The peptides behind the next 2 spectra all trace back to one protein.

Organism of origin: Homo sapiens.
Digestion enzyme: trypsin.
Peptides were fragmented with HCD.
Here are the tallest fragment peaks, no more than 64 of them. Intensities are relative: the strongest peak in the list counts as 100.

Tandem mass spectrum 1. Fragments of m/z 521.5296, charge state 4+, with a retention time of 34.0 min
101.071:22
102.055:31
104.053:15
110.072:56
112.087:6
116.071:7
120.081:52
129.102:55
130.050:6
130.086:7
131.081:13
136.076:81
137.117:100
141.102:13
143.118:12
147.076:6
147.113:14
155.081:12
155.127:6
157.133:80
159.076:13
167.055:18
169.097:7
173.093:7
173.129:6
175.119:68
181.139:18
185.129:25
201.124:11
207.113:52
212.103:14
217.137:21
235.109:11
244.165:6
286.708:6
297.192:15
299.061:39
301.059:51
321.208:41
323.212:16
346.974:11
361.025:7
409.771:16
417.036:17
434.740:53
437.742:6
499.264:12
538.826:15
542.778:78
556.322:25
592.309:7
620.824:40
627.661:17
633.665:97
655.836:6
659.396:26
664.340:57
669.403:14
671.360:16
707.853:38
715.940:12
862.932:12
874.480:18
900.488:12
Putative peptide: ALSRQLSSGVSEIRHTADR
Estimated confidence: very high
Fragment matches:
101.071:22 "imm Q"
102.055:31 "imm E"
104.053:15 "?"
110.072:56 "imm H"
112.087:6 "imm R-17"
116.071:7 "?"
120.081:52 "?"
129.102:55 "?"
130.050:6 "?"
130.086:7 "?"
131.081:13 "?"
136.076:81 "?"
137.117:100 "?"
141.102:13 "?"
143.118:12 "?"
147.076:6 "?"
147.113:14 "?"
155.081:12 "int(TA-18)"
155.127:6 "?"
157.133:80 "a2"
159.076:13 "?"
167.055:18 "?"
169.097:7 "?"
173.093:7 "int(TA)"
173.129:6 "int(LS-28)"
175.119:68 "y1"
181.139:18 "?"
185.129:25 "b2"
201.124:11 "int(LS)"
207.113:52 "?"
212.103:14 "?"
217.137:21 "?"
235.109:11 "?"
244.165:6 "a3"
286.708:6 "?"
297.192:15 "?"
299.061:39 "?"
301.059:51 "?"
321.208:41 "?"
323.212:16 "?"
346.974:11 "?"
361.025:7 "?"
409.771:16 "?"
417.036:17 "?"
434.740:53 "y7^2"
437.742:6 "?"
499.264:12 "y8^2"
538.826:15 "?"
542.778:78 "y9^2"
556.322:25 "b5"
592.309:7 "y10^2"
620.824:40 "y11^2"
627.661:17 "?"
633.665:97 "y17^3"
655.836:6 "?"
659.396:26 "?"
664.340:57 "y12^2"
669.403:14 "b6"
671.360:16 "y18^3"
707.853:38 "y13^2"
715.940:12 "?"
862.932:12 "?"
874.480:18 "?"
900.488:12 "b9"

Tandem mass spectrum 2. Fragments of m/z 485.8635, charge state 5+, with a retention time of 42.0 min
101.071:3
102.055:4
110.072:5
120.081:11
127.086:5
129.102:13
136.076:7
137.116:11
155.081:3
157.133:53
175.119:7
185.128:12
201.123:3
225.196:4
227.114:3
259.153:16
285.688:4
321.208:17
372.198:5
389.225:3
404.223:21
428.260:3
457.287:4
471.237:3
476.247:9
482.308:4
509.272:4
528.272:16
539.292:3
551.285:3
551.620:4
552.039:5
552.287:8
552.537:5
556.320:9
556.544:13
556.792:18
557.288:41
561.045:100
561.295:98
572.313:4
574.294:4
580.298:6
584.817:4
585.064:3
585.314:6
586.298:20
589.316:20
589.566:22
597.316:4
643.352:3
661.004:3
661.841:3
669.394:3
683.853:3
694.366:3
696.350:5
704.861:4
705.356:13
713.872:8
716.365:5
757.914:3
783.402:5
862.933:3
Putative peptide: ALSRQLSSGVSEIRHTADRWR
Estimated confidence: very high
Fragment matches:
101.071:3 "imm Q"
102.055:4 "imm E"
110.072:5 "imm H"
120.081:11 "?"
127.086:5 "?"
129.102:13 "?"
136.076:7 "?"
137.116:11 "?"
155.081:3 "?"
157.133:53 "a2"
175.119:7 "y1"
185.128:12 "b2"
201.123:3 "?"
225.196:4 "?"
227.114:3 "?"
259.153:16 "y3^2"
285.688:4 "?"
321.208:17 "?"
372.198:5 "int(SRQ)"
389.225:3 "?"
404.223:21 "y9^3"
428.260:3 "b4"
457.287:4 "?"
471.237:3 "y7^2"
476.247:9 "y11^3"
482.308:4 "?"
509.272:4 "y12^3"
528.272:16 "?"
539.292:3 "b5-17"
551.285:3 "?"
551.620:4 "?"
552.039:5 "?"
552.287:8 "?"
552.537:5 "?"
556.320:9 "b5"
556.544:13 "?"
556.792:18 "?"
557.288:41 "y14^3"
561.045:100 "?"
561.295:98 "?"
572.313:4 "?"
574.294:4 "?"
580.298:6 "?"
584.817:4 "?"
585.064:3 "?"
585.314:6 "?"
586.298:20 "y15^3"
589.316:20 "?"
589.566:22 "?"
597.316:4 "y9-17^2"
643.352:3 "?"
661.004:3 "?"
661.841:3 "y10-17^2"
669.394:3 "?"
683.853:3 "?"
694.366:3 "?"
696.350:5 "?"
704.861:4 "y11-18^2"
705.356:13 "y11-17^2"
713.872:8 "y11^2"
716.365:5 "?"
757.914:3 "?"
783.402:5 "y13-17^2"
862.933:3 "?"

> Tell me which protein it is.
Heat shock protein beta-1 (HSPB1, P04792).

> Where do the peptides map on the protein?
ALSRQLSSGVSEIRHTADR (76-94), ALSRQLSSGVSEIRHTADRWR (76-96).

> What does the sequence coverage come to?
The sequence coverage is 21 of 205 residues, equal to 10%.